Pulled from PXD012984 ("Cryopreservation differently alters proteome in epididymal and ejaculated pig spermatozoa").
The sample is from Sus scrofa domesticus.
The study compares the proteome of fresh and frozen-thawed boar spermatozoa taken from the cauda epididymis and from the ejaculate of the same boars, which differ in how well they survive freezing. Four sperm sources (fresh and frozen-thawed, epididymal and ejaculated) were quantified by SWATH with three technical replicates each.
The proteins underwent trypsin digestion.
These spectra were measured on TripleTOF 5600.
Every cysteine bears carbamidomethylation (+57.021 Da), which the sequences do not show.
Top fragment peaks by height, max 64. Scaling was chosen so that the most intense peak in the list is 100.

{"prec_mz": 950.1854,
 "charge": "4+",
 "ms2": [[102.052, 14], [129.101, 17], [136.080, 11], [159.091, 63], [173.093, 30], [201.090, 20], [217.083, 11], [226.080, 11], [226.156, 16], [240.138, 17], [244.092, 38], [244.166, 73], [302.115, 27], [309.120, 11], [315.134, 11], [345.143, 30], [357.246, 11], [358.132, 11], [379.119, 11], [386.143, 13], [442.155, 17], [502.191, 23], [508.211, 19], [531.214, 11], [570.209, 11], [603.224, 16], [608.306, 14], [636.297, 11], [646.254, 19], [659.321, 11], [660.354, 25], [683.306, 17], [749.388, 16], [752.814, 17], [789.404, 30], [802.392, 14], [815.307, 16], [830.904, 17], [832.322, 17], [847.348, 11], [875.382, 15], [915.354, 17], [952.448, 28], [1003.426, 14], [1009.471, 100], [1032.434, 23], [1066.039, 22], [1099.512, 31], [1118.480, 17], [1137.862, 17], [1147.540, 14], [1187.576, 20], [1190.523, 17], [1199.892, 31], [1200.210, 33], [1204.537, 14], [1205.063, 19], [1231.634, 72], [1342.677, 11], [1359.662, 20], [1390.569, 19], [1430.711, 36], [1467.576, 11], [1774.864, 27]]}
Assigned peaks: 244.166: y2 +PK, 357.246: y3 +L, 660.354: y6 +SSE, 789.404: y7 +E, 1231.634: y11, 1359.662: y12 +Q, 1430.711: y13 +A, 830.904: y15^2+ +TE, 1774.864: y16 +N, 952.448: y17^2+ +E, 1009.471: y18^2+ +N, 1147.540: y20^2+ +YI, 1099.512: y28^3+, 1137.862: y29^3+ +D, 1199.892: y30^3+ +W, 201.090: b2 +AE, 502.191: b4 +WD, 1390.569: b11, 752.814: b12^2+ +N, 129.101: y1-H2O, 226.156: y2-H2O, 1003.426: b16-H2O^2+, 173.093: a2, 217.083: DT internal, 244.092: DQ internal, 302.115: WD internal, 345.143: TDQ internal, 159.091: Imm-W
Top candidate: AEWDTDQWKTENYINENTEAQGEQKESSELPK - 99%
PTMs: none; Monoisotopic mass: 3796.6976 Da; Precursor error: +3.9 ppm; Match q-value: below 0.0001; Order taken from the database: A1-E2, T5-E11, Y13-I14, T18-E19, G22-K25, S27-E29, P31-K32